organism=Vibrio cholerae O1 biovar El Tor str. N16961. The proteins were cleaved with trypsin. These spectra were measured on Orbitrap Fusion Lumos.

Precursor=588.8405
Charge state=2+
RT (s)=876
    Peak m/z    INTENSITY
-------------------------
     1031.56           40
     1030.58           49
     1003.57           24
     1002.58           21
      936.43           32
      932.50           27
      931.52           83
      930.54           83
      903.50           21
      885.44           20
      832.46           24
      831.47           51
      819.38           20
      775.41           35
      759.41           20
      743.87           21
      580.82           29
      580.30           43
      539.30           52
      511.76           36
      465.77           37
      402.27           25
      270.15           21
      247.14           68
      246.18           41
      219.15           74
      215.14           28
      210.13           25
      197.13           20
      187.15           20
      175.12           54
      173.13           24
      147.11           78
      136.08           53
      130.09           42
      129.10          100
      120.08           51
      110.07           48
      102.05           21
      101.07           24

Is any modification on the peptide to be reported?
No modification to report.

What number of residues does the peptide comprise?
Number of residues: 11.

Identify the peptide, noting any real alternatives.
VFVASRDGVVK
Match confidence: 99%

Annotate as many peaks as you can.
129.10,y1-H2O
930.54,y9
147.11,y1
219.15,a2
247.14,b2
539.30,y10 2+
120.08,imm. F
831.47,y8
1030.58,b10
130.09,y1-NH3
246.18,y2
465.77,y9 2+
775.41,b7
402.27,y4
1002.58,a10

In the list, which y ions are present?
y1, y2, y4, y8, y9 and y10.

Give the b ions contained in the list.
b2, b7 and b10.

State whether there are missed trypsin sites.
It contains 1, located after R6.